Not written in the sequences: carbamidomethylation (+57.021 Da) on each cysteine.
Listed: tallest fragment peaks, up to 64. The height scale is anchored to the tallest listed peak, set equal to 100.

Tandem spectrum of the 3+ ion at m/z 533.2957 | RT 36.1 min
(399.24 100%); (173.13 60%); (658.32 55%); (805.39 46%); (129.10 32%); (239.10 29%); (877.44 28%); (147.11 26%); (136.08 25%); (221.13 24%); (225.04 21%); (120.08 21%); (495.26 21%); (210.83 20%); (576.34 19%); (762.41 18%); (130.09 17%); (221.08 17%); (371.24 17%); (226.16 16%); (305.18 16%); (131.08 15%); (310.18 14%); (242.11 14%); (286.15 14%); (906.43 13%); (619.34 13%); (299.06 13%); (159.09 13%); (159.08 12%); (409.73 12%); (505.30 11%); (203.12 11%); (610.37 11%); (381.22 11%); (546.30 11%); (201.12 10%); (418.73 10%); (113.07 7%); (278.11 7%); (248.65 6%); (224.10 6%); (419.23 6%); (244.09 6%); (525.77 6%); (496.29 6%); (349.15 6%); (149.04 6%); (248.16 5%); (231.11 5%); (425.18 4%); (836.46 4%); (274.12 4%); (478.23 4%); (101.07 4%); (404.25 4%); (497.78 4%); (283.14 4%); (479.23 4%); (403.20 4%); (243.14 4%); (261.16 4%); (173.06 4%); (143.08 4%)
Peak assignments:
m/z 147.11: y_1
m/z 248.16: y_2
m/z 305.18: y_3
m/z 404.25: y_4
m/z 505.30: y_5
m/z 576.34: y_6
m/z 762.41: y_7
m/z 877.44: y_8
m/z 286.15: b_2
m/z 399.24: b_3
m/z 496.29: b_4
m/z 248.65: b_4²⁺
m/z 836.46: b_7
m/z 418.73: b_7²⁺
m/z 129.10: y_1-H2O
m/z 130.09: y_1-NH3
m/z 409.73: b_7-H2O²⁺
m/z 371.24: a_3
m/z 159.09: immonium W
Possible peptides: {"RELPPKDWATVGTK": "confident, 99%"}
Precursor mass error: +1.8 ppm; Intensity explained: 37%; Bonds covered: 11 of 13; Protein: Ferredoxin/flavodoxin oxidoreductase,alpha subunit (CD630_01160, Q18CK8); Taxon: Clostridioides difficile; Precursor neutral mass: 1596.865 Da

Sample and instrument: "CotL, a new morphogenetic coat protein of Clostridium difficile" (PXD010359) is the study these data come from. The sample originates from Clostridioides difficile 630. Sample details: strain: 630; material: spores; extract: total spore proteins, urea 8 M. Enzyme used for proteolysis: trypsin. Acquisition: HCD on Q Exactive HF.